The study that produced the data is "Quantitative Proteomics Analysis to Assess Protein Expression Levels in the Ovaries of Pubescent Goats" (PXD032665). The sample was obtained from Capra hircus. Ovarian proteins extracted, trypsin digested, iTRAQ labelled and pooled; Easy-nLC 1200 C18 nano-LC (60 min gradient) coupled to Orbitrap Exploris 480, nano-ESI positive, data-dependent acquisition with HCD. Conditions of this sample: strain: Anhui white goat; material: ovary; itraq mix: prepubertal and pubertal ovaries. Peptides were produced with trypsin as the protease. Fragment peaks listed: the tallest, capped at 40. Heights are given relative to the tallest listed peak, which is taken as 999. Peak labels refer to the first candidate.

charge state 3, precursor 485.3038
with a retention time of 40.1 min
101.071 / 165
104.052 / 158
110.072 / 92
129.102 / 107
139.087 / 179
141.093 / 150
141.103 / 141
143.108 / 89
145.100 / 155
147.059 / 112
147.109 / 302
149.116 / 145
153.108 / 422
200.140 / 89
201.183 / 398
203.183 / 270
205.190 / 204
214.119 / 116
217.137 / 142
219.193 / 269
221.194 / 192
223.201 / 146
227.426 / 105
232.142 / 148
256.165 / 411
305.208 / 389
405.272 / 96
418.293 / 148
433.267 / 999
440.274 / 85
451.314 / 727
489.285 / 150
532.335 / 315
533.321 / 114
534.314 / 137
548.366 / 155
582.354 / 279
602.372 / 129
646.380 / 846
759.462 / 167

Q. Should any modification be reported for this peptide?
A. Yes. Modification(s): an iTRAQ 8-plex tag on the N-terminus and an iTRAQ 8-plex tag on K7.

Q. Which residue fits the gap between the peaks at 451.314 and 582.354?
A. A residue mass of 131.040, that of methionine (M), matches the observed gap of 131.040.

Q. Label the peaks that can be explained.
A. y1 at 451.314; y2 at 582.354; b1 at 433.267; b2 at 532.335; b3 at 646.380; b4 at 759.462; a1 at 405.272; imm. Q at 101.071; imm. M at 104.052; whole tag at 305.208

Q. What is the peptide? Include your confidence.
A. {"(+304.21)-QVNILMK(+304.21)": 0.99}

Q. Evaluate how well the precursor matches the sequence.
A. Referenced to the computed m/z of 485.3055, the error is -3.6 ppm.